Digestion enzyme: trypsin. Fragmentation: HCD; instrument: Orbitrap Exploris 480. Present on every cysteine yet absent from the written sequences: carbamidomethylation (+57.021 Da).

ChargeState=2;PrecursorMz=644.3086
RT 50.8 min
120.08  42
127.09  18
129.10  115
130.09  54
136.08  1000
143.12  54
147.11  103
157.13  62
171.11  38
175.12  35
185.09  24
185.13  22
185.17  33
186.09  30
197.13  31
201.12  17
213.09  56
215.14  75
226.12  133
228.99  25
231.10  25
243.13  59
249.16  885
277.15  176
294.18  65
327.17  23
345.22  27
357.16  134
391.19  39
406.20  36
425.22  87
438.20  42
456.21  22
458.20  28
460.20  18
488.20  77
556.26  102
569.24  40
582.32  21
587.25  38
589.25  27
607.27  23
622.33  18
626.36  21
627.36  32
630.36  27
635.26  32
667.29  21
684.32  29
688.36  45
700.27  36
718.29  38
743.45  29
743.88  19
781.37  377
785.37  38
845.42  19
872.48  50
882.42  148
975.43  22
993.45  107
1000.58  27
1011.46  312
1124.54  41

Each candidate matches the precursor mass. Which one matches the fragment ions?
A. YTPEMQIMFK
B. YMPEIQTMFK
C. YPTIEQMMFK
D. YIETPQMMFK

Choose D, YIETPQMMFK.

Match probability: 99%
Peak labels:
m/z 136.08: imm. Y
m/z 249.16: a2
m/z 781.37: y6
m/z 1011.46: y8
m/z 277.15: b2
m/z 882.42: y7
m/z 357.16: internal-PQM
m/z 226.12: internal-PQ
m/z 129.10: y1-18
m/z 993.45: y8-18
m/z 147.11: y1
m/z 556.26: y4
m/z 425.22: y3
m/z 488.20: internal-PQMM
m/z 215.14: internal-IE-28
m/z 294.18: y2
m/z 243.13: internal-IE
m/z 213.09: internal-ET-18
m/z 130.09: y1-17
m/z 120.08: imm. F
m/z 1124.54: y9
m/z 391.19: y6^2+
m/z 406.20: b3
m/z 635.26: internal-PQMMF
m/z 684.32: y5
m/z 231.10: internal-ET
m/z 327.17: internal-TPQ
m/z 456.21: internal-ETPQ
m/z 667.29: y5-17